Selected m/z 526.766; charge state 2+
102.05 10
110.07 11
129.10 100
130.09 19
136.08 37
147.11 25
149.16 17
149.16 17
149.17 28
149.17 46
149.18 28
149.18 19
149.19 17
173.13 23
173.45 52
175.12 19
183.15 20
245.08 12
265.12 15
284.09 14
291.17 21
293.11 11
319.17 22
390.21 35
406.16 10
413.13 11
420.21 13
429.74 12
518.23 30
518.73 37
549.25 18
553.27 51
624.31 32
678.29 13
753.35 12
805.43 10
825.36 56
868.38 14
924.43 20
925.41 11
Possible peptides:
  KVFEEESGK (confidence 99%)
Modified residues: none
Theoretical neutral mass: 1051.5186 Da
Share of listed intensity explained: 30%
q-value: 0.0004
Organism: Fusobacterium nucleatum
Measured neutral mass: 1051.517 Da
Residues the ladder does not order: S7-G8
Peak identities: 147.11 y(1)+; 291.17 y(3)+; 420.21 y(4)+; 549.25 y(5)+; 678.29 y(6)+; 825.36 y(7)+; 924.43 y(8)+; 129.10 y(1)-H2O+; 130.09 y(1)-NH3+; 102.05 E immonium

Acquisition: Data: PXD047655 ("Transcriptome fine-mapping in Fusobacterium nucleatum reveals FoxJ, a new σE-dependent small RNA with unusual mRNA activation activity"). Taxonomy: Fusobacterium nucleatum subsp. nucleatum ATCC 23726. Experimental condition: strain: ATCC 23726; material: cells; genome: NZ_CP028109.1. Proteins were proteolysed with trypsin. Fragmentation: HCD; instrument: Orbitrap Fusion.